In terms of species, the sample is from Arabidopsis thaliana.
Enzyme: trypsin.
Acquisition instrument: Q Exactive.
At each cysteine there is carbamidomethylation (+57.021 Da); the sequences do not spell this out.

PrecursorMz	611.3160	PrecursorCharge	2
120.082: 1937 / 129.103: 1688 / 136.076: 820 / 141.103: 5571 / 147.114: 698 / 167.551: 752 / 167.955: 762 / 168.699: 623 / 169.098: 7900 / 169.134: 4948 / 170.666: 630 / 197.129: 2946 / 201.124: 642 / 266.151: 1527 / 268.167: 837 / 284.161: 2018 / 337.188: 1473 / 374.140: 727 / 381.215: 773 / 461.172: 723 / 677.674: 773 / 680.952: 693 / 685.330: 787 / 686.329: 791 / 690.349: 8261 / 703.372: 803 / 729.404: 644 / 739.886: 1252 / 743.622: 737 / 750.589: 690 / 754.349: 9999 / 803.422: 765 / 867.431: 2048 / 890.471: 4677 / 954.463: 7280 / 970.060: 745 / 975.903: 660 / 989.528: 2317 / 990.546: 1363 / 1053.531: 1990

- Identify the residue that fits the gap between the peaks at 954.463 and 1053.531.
  That is a gap of 99.068, so it matches valine (V) (residue mass 99.068).

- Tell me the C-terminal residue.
  Lysine, written K.

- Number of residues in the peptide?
  It contains 11 residues.

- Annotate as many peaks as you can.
  y_1 (147.114), y_3 (381.215), y_6 (754.349), y_7 (867.431), y_8 (954.463), y_9 (1053.531), b_2 (169.098), b_3 (268.167), y_1-18 (129.103), y_6-64 (690.349), y_8-64 (890.471), b_4-18 (337.188), a_2 (141.103), int. PV-28 (169.134), int. PV (197.129), int. SL (201.124), int. PVS-18 (266.151), int. PVS (284.161), int. PM[Oxidation]E (374.140), int. PM[Oxidation]ES (461.172), immonium F (120.082)

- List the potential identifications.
  APVSLPM[Oxidation]ESFK
Probability correct: 0.99
Runners-up: -